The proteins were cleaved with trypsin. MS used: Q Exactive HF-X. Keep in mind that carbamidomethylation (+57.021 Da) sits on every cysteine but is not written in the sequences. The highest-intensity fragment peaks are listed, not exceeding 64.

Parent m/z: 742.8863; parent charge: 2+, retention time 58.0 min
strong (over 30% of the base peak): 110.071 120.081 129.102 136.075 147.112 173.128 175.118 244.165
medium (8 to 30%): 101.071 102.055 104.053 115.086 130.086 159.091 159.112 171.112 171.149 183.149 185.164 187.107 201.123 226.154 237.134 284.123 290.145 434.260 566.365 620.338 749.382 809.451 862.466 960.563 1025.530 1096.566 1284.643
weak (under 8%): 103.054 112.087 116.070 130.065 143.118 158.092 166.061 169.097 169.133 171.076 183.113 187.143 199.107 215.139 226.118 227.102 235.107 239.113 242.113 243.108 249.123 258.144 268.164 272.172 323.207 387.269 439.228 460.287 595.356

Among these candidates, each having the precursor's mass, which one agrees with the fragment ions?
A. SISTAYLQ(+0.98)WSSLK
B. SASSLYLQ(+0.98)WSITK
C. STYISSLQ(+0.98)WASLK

SISTAYLQ(+0.98)WSSLK, labeled A. Counting the matched b and y ions gives 9 for A, 2 for B and 1 for C.

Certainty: firm, 99%
Peak annotations:
m/z 147.112: y1
m/z 434.260: y4
m/z 620.338: y5
m/z 749.382: y6
m/z 862.466: y7
m/z 1025.530: y8
m/z 1096.566: y9
m/z 1284.643: y11
m/z 201.123: b2
m/z 129.102: y1-H2O
m/z 130.086: y1-NH3
m/z 183.113: b2-H2O
m/z 173.128: a2
m/z 136.075: imm Y
m/z 159.091: imm W